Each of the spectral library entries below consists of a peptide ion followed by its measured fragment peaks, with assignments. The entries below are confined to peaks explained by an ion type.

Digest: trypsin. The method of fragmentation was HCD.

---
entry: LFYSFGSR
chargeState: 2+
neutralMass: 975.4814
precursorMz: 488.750
mzs: [120.081, 136.076, 158.093, 175.119, 233.165, 261.160, 319.173, 449.215, 466.243, 553.273, 698.328, 699.313, 716.337, 863.400]
intensities: [85, 37, 5, 24, 68, 21, 9, 4, 13, 50, 7, 4, 100, 25]
annotation: ["Imm-F", "Imm-Y", "y1-NH3", "y1", "a2", "b2", "y3", "y4-NH3", "y4", "y5", "y6-H2O", "y6-NH3", "y6", "y7"]
How sure: 99%

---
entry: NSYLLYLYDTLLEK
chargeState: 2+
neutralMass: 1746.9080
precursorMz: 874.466
mzs: [174.088, 202.083, 215.139, 249.161, 277.156, 337.152, 347.136, 365.146, 389.240, 461.206, 478.233, 502.325, 591.316, 603.374, 718.402, 881.455, 994.552, 1157.606, 1270.701, 1383.783]
intensities: [19, 23, 10, 19, 29, 11, 33, 100, 14, 9, 36, 20, 11, 22, 12, 35, 43, 67, 26, 11]
annotation: ["a2", "b2", "internal-TL", "internal-YL-CO", "internal-YL", "a3", "b3-H2O", "b3", "y3", "b4-NH3", "b4", "y4", "b5", "y5", "y6", "y7", "y8", "y9", "y10", "y11"]
How sure: 99%

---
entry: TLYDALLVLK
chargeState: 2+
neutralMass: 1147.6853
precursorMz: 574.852
mzs: [129.102, 130.086, 136.076, 147.113, 187.144, 197.128, 215.140, 251.103, 260.198, 277.155, 279.099, 300.157, 350.136, 359.266, 397.283, 413.239, 463.220, 472.353, 585.432, 656.474, 771.497, 934.563]
intensities: [7, 3, 29, 9, 100, 2, 18, 2, 7, 2, 3, 5, 6, 4, 2, 8, 5, 4, 2, 9, 12, 27]
annotation: ["y1-H2O", "y1-NH3", "Imm-Y", "y1", "a2", "b2-H2O", "b2", "internal-YD-CO", "y2", "internal-LY", "internal-YD", "internal-DAL", "internal-YDA", "y3", "internal-ALLV", "internal-DALL", "internal-LYDA", "y4", "y5", "y6", "y7", "y8"]
How sure: 99%

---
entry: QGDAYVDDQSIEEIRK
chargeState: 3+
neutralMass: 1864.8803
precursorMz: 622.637
mzs: [284.088, 303.216, 355.125, 416.300, 517.206, 545.345, 616.807, 666.347, 674.385, 787.464, 874.501, 985.541, 1117.582, 1232.619]
intensities: [69, 21, 48, 28, 40, 29, 40, 61, 100, 62, 74, 22, 26, 48]
annotation: ["b3-NH3", "y2", "b4-NH3", "y3", "b5-H2O", "y4", "y10(2+)", "y11(2+)", "y5", "y6", "y7", "y8-NH3", "y9", "y10"]
How sure: 99%